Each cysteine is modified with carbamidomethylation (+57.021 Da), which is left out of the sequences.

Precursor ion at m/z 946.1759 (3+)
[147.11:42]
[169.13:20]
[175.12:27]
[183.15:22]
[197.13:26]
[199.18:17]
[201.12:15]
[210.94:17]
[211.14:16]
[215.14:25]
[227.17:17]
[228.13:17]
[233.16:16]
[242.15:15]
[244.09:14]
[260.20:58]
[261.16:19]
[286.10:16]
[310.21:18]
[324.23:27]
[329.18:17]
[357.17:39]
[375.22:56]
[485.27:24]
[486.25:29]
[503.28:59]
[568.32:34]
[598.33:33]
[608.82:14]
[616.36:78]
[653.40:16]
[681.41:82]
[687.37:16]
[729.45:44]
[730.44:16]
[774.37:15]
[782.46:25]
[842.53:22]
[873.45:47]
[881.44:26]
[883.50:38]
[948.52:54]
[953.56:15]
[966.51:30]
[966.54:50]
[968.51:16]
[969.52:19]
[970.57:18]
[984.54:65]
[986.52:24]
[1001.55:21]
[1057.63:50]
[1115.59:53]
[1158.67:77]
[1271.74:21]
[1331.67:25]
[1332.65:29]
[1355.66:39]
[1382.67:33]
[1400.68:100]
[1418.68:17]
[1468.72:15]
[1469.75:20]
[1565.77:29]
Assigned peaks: {"147.11": "y1", "260.20": "y2", "375.22": "y3", "503.28": "y4", "616.36": "y5", "729.45": "y6", "842.53": "y7", "1057.63": "y9", "1158.67": "y10", "1271.74": "y11", "568.32": "b6", "681.41": "b7", "782.46": "b8", "883.50": "b9", "984.54": "b10", "1115.59": "b11", "608.82": "b12^2+", "1331.67": "b13", "1418.68": "b14", "1565.77": "b15", "485.27": "y4-18", "486.25": "y4-17", "953.56": "y8-17", "968.51": "y17-18^2+", "966.54": "b10-18", "1400.68": "b14-18", "774.37": "b15-18^2+", "881.44": "b17-18^2+", "197.13": "IT-18 internal", "199.18": "LL-28 internal", "215.14": "IT internal", "227.17": "LL internal", "233.16": "FL-28 internal", "242.15": "QL internal", "244.09": "QD internal", "261.16": "FL internal", "329.18": "SQL internal", "357.17": "LQD internal"}
Top candidate: RGPTGVITTTMTDSFLTSQLLLQDLK 99%
Modifications: none
Monoisotopic mass: 2835.5052 Da
Error: +0.2 ppm
Intensity explained: 69%
Cleavages seen: 19 of 25
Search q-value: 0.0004
Precursor neutral mass: 2835.506 Da
Order not shown by the fragments: R1-V6, S18-Q19

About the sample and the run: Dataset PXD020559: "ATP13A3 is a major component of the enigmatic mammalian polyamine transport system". Taxon: Cricetulus griseus. Experimental condition: strain: CHO cells; material: cells; extract: membrane fraction. The peptides result from digestion with trypsin. The data come from Q Exactive HF. Multiply charged fragments may be listed at their singly charged m/z, since the data were charge-deconvoluted.